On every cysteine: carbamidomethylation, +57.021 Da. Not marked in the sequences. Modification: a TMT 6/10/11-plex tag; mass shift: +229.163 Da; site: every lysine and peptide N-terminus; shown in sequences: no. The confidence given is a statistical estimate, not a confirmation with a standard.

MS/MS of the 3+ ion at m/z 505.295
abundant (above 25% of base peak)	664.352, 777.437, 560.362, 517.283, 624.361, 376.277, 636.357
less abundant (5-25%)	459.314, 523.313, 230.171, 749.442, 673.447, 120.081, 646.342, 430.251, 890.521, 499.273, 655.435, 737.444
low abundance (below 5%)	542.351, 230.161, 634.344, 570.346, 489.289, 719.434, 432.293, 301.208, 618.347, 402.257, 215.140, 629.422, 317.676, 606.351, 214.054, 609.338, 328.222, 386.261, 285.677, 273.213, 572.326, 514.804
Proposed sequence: AESFLLTM[Oxidation]K 0.99
Modifications: oxidation on M8; Elemental formula: C63[13C]8H118N12[15N]2O19S; Theoretical neutral mass: 1512.8627 Da; Matched intensity: 93%; Cleavages seen: 8 of 8; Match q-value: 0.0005; Protein: UDP-glucuronosyltransferase 3A1 (Ugt3a1, Q3UP75); Residues: 417-425; Organism: Mus musculus; Residues the ladder does not order: none
Peaks accounted for: imm F 120.081, LT internal 215.140, cleaved tag 230.171, a1 273.213, b1 301.208, LLT internal 328.222, y1 376.277, a2 402.257, b2 430.251, y2-CH4SO 459.314, a3 489.289, b3-H2O 499.273, b3 517.283, y2 523.313, y3-CH4SO 560.362, y3-H2O 606.351, y3 624.361, a4 636.357, b4-H2O 646.342, b4 664.352, y4-CH4SO 673.447, y4-H2O 719.434, y4 737.444, a5 749.442, b5 777.437, b6 890.521

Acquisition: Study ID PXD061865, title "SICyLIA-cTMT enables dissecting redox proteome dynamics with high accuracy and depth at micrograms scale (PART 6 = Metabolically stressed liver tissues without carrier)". Biological source: Mus musculus. Sample details: strain: C57BL/6J background; material: liver; tmt channels: wild type and ob/ob mouse livers. Proteins were cut into peptides with trypsin. The mass spectrometer was Orbitrap Fusion Lumos. The software merged each recognised isotope cluster into one peak at charge 1.